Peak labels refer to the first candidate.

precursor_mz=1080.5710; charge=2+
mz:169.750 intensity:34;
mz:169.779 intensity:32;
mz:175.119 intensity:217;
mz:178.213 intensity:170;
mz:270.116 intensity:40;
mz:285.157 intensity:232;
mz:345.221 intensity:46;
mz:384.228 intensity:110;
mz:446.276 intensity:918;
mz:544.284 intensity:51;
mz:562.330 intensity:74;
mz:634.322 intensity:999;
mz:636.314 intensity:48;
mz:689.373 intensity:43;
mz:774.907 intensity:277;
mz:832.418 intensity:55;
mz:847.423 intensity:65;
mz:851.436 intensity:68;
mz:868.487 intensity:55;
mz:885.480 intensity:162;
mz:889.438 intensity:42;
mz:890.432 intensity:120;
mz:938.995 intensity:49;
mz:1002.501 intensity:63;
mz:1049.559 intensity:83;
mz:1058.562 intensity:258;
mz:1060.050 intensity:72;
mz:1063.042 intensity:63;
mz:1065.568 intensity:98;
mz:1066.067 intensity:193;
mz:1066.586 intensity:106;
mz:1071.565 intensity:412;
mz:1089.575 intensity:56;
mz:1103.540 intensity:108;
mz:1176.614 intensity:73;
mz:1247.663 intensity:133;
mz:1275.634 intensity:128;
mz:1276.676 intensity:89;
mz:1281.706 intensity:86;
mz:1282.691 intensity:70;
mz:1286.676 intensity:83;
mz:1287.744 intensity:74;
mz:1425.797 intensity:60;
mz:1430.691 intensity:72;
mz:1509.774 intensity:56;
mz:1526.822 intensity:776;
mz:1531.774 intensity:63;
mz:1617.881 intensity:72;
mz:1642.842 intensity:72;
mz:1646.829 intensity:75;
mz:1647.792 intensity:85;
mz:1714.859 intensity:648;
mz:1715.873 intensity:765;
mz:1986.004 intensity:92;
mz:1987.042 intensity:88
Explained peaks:
175.119	y1 +R
345.221	y3 +LG
446.276	y4 +T
885.480	y9
1071.565	y11 +SV
1281.706	y13 +PI
1425.797	y15 +GS
1526.822	y16 +T
832.418	y17 2+ +D[Cation:Na]
285.157	b3 +GVQ
384.228	b4 +V
634.322	b6 +LD[Cation:Na]
1089.575	b11
1275.634	b13 +SV
1714.859	b18
1986.004	b21 +TLG
1509.774	y16-NH3
1646.829	y17-NH3
1987.042	y20-NH3
1247.663	a13
1715.873	b18 iso1
Plausible peptides:
1. GVQVLDTGSPISVPVGADTLGR and a sodium ion in place of a proton (+21.982 Da), position not fixed by the fragments (90%)
From protein: ATP synthase subunit beta, chloroplastic (atpB, M9PRR3)
Protein positions: 71-92

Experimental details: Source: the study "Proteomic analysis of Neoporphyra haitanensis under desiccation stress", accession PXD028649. The biological source of the sample is Pyropia haitanensis. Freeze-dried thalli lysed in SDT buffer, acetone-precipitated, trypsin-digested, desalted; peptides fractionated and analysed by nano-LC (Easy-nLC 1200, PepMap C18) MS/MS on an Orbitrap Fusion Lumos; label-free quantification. Proteolysis was carried out with trypsin. Spectra were recorded on Orbitrap Fusion Lumos using HCD fragmentation.